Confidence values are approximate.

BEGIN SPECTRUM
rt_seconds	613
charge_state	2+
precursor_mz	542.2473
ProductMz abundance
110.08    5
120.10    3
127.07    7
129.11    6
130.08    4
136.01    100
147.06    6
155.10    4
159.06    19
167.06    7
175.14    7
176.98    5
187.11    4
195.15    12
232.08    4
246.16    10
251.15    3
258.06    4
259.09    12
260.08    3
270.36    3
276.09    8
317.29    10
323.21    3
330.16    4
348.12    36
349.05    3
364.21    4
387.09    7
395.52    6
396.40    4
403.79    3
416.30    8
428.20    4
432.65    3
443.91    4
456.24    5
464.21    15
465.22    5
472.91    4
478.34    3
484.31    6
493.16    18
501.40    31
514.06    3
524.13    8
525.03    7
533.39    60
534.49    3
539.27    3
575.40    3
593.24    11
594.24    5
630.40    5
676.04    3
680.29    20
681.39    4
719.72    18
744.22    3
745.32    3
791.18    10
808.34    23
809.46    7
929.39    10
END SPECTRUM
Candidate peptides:
1. QM[Oxidation]QSEFAAR, 99%
Cleavages seen: 7 of 8
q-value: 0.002
Protein's organism: Homo sapiens
Measured neutral mass: 1082.480 Da
Fragment assignments:
120.10	F immonium
175.14	y1
246.16	y2
258.06	b2-H2O
259.09	b2-NH3
276.09	b2
317.29	y3
387.09	b3-NH3
464.21	y4
465.22	y4 M+1
533.39	precursor-H2O^2
593.24	y5
594.24	y5 M+1
680.29	y6
681.39	y6 M+1
808.34	y7
809.46	y7 M+1

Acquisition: The study covers Homo sapiens and Human coronavirus OC43. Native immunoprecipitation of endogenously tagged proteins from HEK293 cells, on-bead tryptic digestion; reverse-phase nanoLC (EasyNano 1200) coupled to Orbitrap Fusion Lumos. The sample: strain: HEK293; material: cells. Digestion: trypsin. Fragmentation was carried out by HCD, with Orbitrap Fusion Lumos as the instrument. The fragment scans are low resolution (about ±0.5 m/z).